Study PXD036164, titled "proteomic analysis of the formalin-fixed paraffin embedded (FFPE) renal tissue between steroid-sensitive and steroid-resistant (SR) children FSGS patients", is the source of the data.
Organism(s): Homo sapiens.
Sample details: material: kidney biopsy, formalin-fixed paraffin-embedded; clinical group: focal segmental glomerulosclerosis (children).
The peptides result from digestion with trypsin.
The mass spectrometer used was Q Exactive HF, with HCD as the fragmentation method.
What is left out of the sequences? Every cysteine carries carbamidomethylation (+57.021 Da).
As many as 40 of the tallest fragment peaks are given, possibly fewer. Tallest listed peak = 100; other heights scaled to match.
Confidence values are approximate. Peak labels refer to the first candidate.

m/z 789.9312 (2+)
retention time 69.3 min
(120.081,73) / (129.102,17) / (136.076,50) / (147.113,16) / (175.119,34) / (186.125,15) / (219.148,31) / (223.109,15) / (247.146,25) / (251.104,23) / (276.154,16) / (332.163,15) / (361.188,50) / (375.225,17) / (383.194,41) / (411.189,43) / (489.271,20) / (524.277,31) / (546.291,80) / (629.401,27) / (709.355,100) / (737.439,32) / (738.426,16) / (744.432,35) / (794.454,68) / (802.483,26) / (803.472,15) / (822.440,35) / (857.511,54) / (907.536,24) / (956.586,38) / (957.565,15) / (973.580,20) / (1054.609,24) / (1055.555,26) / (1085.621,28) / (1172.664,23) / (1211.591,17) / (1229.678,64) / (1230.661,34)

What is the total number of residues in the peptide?
14 residues long.

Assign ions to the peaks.
175.12 (y1); 629.40 (y5); 744.43 (y6); 857.51 (y7); 956.59 (y8); 1085.62 (y9); 1172.66 (y10); 1229.68 (y11); 251.10 (b2); 332.16 (b3-H2O); 223.11 (a2); 136.08 (imm Y)

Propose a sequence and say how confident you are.
1. YSVGSEVIDLVLER - firm